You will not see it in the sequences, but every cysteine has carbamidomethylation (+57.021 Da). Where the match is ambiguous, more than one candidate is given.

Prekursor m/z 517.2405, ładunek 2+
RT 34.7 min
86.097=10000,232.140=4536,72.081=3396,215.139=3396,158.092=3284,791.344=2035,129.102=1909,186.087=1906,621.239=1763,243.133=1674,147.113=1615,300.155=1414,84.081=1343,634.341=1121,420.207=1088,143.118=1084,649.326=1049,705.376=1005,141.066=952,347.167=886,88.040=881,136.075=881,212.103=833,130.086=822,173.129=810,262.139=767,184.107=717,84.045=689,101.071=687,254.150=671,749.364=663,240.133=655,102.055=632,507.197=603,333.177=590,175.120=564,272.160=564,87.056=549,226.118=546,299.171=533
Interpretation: LEGINCN(deam)GR (confidence 99%)
PTMs: deamidation on N7 | Theoretical neutral mass: 1032.4658 Da | Error: +0.6 ppm | Matched intensity: 55% | Order not fixed by the main ion series: L1-E2
Ion assignments: imm. L/I 86.10, y2 232.14, a2 215.14, y1-NH3 158.09, y7 791.34, y5 621.24, b2 243.13, b3 300.16, y3 347.17, imm. E-H2O 84.05, imm. E 102.06, y4 507.20, y1 175.12, a3 272.16, imm. N 87.06

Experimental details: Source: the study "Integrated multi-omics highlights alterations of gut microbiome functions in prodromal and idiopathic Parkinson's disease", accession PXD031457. Conditions of this sample: organism: human gut metagenome; material: feces; clinical group: idiopathic REM sleep behaviour disorder. enzyme=trypsin. Mass spectrometer: Q Exactive HF.